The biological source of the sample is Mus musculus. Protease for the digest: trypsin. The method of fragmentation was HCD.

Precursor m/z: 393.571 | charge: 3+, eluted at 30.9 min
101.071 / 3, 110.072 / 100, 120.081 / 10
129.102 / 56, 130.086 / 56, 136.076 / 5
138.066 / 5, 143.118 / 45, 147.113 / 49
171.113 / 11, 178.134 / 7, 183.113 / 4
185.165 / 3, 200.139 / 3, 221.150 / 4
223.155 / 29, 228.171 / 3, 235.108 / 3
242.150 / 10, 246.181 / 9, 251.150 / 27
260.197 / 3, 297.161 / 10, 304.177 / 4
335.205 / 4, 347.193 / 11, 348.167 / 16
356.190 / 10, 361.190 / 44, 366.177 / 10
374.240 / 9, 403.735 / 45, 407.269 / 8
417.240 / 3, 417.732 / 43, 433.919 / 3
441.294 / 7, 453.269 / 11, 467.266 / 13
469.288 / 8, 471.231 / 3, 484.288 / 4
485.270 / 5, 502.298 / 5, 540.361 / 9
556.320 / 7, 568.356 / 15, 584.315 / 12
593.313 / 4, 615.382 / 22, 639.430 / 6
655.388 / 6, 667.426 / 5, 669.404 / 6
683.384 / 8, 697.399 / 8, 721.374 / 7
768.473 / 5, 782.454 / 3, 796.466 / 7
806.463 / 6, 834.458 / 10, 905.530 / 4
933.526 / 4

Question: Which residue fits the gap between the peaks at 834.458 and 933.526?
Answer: The distance between the peaks is 99.068, which fits the residue mass of valine (V), 99.068.

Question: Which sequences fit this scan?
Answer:
#1 HLDARQIVVK - very high

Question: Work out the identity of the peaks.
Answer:
imm(Q) 101.071
imm(H) 110.072
y1-H2O 129.102
y1-NH3 130.086
y1 147.113
a2 223.155
y2-H2O 228.171
int(QI) 242.150
y2 246.181
b2 251.150
b5++ 297.161
b3-H2O 348.167
b6++ 361.190
b3 366.177
y7++ 407.269
b7++ 417.732
b8++ 467.266
int(ARQI) 469.288
int(DARQ) 471.231
b5 593.313
b6 721.374
a7 806.463
b7 834.458
a8 905.530
b8 933.526